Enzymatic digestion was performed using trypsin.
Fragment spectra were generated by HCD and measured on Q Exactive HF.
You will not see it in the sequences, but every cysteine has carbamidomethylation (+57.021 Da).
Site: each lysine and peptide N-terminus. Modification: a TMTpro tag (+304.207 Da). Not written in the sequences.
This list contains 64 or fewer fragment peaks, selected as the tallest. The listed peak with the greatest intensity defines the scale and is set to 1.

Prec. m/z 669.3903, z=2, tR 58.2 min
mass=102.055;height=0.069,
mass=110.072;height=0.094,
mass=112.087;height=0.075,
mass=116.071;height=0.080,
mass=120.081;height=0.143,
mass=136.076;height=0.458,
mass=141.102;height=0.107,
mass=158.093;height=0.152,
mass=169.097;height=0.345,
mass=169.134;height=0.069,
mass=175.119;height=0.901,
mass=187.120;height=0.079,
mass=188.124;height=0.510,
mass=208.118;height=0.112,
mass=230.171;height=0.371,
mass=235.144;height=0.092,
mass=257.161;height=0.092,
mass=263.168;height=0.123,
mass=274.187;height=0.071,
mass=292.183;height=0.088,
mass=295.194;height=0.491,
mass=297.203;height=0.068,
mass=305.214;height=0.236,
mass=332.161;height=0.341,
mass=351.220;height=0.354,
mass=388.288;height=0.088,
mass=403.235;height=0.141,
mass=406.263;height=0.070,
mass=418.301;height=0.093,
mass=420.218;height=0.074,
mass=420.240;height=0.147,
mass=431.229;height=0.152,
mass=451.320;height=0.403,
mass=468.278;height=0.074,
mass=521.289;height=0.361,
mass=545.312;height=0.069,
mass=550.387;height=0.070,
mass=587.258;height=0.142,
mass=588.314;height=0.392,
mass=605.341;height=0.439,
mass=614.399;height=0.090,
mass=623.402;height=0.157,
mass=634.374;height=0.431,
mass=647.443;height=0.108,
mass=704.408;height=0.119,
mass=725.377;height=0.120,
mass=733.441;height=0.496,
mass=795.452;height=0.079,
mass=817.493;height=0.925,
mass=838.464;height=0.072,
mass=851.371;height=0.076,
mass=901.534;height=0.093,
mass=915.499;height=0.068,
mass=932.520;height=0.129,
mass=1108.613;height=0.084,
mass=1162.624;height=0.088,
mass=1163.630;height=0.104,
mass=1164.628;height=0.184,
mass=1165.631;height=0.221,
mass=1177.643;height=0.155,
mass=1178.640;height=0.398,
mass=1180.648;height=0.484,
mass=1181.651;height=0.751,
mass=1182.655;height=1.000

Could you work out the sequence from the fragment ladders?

Converting the precursor at m/z 669.3903 (2+) to neutral mass gives 1336.766 Da.

We read the y series from the C-terminus, starting from water plus a proton (19.018):
y1 175.119: +156.101 = R
y2 274.187: +99.068 = V
y 605.341: +331.154 = an unread stretch
y 704.408: +99.067 = V
y 817.493: +113.085 = L/I
y 932.520: +115.027 = D
Mass difference, last y ion to MH+: 405.25 = T with the terminal +304.21

b ions: N-terminus first, starting mass one proton (1.007):
b1 406.263: +405.256 = T with the terminal +304.21
b2 521.289: +115.026 = D
b3 634.374: +113.085 = L/I
b4 733.441: +99.067 = V
b6 901.534: +168.093 = maybe A + P; order not shown
Last b ion to whole peptide (MH+, less water): 418.23 = an unread stretch

Given the precursor mass, the b ion at 901.534 and the y ion at 274.187 break bonds that are 163.06 apart: Y

Putting the steps together: TDLV[gap 168.093]YVR. This is not a full sequence. Leu and Ile weigh the same, so both are written L.

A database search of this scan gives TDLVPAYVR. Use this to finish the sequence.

Gap 168.093 -> PA (168.090)
Peptide mass: 1336.768 Da (calculated).

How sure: firm
Interpreted peaks:
175.119 → y1+
274.187 → y2+
605.341 → y5+
704.408 → y6+
817.493 → y7+
932.520 → y8+
406.263 → b1+
521.289 → b2+
634.374 → b3+
733.441 → b4+
901.534 → b6+
158.093 → y1-NH3+
257.161 → y2-NH3+
588.314 → y5-NH3+
915.499 → y8-NH3+
332.161 → internal PAY
431.229 → internal VPAY
112.087 → imm R-NH3
136.076 → imm Y
305.214 → whole tag